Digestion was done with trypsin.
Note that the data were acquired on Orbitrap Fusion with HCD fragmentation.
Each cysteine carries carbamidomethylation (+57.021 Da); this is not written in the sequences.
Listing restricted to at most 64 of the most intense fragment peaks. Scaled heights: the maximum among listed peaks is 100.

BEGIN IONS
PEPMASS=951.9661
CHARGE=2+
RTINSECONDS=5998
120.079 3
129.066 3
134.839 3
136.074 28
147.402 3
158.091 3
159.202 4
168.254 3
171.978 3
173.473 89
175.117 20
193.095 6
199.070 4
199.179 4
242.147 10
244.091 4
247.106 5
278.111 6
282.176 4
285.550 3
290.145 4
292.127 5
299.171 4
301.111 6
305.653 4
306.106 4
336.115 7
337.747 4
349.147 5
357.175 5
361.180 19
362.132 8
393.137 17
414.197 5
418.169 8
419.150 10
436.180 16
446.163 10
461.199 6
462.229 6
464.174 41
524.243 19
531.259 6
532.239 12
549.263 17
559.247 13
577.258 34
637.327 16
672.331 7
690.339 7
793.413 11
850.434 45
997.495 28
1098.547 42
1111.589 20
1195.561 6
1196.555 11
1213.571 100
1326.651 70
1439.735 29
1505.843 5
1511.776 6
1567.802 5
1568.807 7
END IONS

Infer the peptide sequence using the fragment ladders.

Precursor record: m/z 951.9661 | charge 2+ | neutral mass 1901.918 Da.

y ions in order from the C-terminus, measured from water plus a proton (19.018):
y1 175.117: +156.099 = R
y2 290.145: +115.028 = D
y3 361.180: +71.035 = A
y4 524.243: +163.063 = Y
y5 637.327: +113.084 = L/I
y? 793.413: +156.086 = a gap that could be R, or G + V
y? 850.434: +57.021 = G
y? 997.495: +147.061 = F
y? 1098.547: +101.052 = T
y? 1213.571: +115.024 = D
y? 1326.651: +113.080 = L/I
y? 1439.735: +113.084 = L/I
y? 1567.802: +128.067 = a gap that could be Q, or A + G
Spacing between the final y ion and MH+: 335.12 = an open gap

b fragments, read from the N-terminus, starting with one proton (1.007):
b? 336.115: +335.108 = an open gap
b? 393.137: +57.022 = G
b? 464.174: +71.037 = A
b? 577.258: +113.084 = L/I
b? 690.339: +113.081 = L/I

Combined: <gap 335.108>GALLDTFG<gap 156.086>LYADR. These steps give only the mass of each gap. L stands for leucine or isoleucine, which have the same mass.

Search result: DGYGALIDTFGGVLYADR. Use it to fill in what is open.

335.108 Da is DGY, whose residues add up to 335.112.
156.086 Da is GV, whose residues add up to 156.090.
Calculated mass 1901.916 Da; observed 1901.918 Da.

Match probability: 0.99
Ions assigned: 175.117 [y1], 290.145 [y2], 361.180 [y3], 524.243 [y4], 637.327 [y5], 793.413 [y7], 850.434 [y8], 997.495 [y9], 1098.547 [y10], 1213.571 [y11], 1326.651 [y12], 1439.735 [y13], 1567.802 [y15], 336.115 [b3], 393.137 [b4], 464.174 [b5], 577.258 [b6], 690.339 [b7], 158.091 [y1-NH3], 1195.561 [y11-H2O], 1196.555 [y11-NH3], 446.163 [b5-H2O], 559.247 [b6-H2O], 672.331 [b7-H2O], 436.180 [a5], 549.263 [a6], 129.066 [int. GA], 242.147 [int. GAL], 278.111 [int. GYG], 292.127 [int. YGA], 349.147 [int. GYGA], 120.079 [imm F], 136.074 [imm Y], 1568.807 [y15 isotope]